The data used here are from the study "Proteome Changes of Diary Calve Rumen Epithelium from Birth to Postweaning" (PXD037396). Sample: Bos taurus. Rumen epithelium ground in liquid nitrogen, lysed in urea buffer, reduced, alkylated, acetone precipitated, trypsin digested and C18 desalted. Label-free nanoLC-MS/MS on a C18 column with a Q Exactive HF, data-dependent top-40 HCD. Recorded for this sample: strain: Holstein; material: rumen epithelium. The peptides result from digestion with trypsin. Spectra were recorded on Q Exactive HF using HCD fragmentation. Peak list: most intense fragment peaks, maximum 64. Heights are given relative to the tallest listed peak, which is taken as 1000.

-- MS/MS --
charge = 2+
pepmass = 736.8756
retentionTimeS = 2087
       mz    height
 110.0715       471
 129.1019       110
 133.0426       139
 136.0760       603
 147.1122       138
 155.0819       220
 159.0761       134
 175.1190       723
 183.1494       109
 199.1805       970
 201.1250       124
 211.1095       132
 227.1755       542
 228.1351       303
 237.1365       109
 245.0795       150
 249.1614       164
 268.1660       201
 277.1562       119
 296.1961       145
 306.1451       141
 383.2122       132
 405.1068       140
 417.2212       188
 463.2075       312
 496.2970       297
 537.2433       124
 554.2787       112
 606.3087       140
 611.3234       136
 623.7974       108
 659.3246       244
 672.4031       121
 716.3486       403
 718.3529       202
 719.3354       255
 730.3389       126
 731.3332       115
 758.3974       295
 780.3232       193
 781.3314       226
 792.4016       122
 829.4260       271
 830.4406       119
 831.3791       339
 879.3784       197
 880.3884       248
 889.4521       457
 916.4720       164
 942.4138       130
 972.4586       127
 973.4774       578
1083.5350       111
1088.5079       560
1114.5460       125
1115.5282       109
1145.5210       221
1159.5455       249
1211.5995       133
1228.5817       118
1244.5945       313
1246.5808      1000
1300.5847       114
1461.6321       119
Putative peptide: LLSADGSAFDLAHR
P(correct): 99%
Intensity explained: 45%; Backbone bonds with an ion: 11 of 13; Protein: 1-phosphatidylinositol 4,5-bisphosphate phosphodiesterase delta-1 (PLCD1, P10895); Taxon: Bos taurus; Measured neutral mass: 1471.737 Da
Peak annotations: y1 +R = 175.1190 | y3 +AH = 383.2122 | y4 +L = 496.2970 | y5 +D = 611.3234 | y6 +F = 758.3974 | y7 +A = 829.4260 | y8 +S = 916.4720 | y9 +G = 973.4774 | y10 +D = 1088.5079 | y11 +A = 1159.5455 | y12 +S = 1246.5808 | y12²⁺ = 623.7974 | b2 +LL = 227.1755 | y12-H2O = 1228.5817 | b3-H2O = 296.1961 | a2 = 199.1805 | internal SA = 159.0761 | internal SAF = 306.1451 | H immonium = 110.0715